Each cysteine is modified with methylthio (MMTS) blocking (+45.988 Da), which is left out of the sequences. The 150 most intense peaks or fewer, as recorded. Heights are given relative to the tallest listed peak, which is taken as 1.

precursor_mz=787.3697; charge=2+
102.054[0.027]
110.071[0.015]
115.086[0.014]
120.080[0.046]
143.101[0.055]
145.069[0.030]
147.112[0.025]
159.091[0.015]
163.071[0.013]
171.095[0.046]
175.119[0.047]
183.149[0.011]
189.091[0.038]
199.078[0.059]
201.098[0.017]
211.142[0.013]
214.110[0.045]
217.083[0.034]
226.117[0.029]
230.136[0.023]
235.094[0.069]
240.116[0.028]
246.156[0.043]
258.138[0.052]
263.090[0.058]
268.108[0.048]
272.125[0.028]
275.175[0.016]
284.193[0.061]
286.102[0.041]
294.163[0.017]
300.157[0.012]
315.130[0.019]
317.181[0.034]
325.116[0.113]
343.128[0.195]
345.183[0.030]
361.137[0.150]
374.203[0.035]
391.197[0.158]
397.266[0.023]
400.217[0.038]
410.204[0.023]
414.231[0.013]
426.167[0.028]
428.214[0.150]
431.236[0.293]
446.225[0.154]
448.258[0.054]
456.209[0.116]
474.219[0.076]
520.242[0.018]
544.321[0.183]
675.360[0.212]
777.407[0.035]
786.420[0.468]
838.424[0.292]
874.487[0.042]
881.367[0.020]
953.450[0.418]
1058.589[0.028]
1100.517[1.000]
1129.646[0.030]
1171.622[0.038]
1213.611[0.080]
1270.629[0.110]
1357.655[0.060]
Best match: ESSGIFDYMIGQAR
Estimated probability: 0.99
Modified residues: none; Formula: C68H104N18O23S; Theoretical neutral mass: 1572.7242 Da; Mass error: +0.4 ppm; Share of listed intensity explained: 62%; Bonds covered: 11 of 13; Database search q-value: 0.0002; Taxon: Heligmosomoides polygyrus; Residues the ladder does not order: E1-S2, G11-Q12
Fragment matches: y(1) 175.119 | y(2) 246.156 | y(4) 431.236 | y(5) 544.321 | y(6) 675.360 | y(7) 838.424 | y(8) 953.450 | y(9) 1100.517 | y(10) 1213.611 | y(11) 1270.629 | y(12) 1357.655 | b(2) 217.083 | b(4) 361.137 | b(5) 474.219 | b(3)-H2O 286.102 | b(4)-H2O 343.128 | b(5)-H2O 456.209 | b(8)-H2O 881.367 | a(1) 102.054 | a(5) 446.225 | internal-FDY 426.167 | imm. F 120.080

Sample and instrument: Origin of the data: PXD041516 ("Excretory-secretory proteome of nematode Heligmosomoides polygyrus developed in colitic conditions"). The sample material stems from Heligmosomoides polygyrus bakeri. Experimental condition: material: excretory-secretory products; time: L4 stage (6 days post infection). The digestion used trypsin. Tandem mass spectra were obtained on LTQ Orbitrap Elite.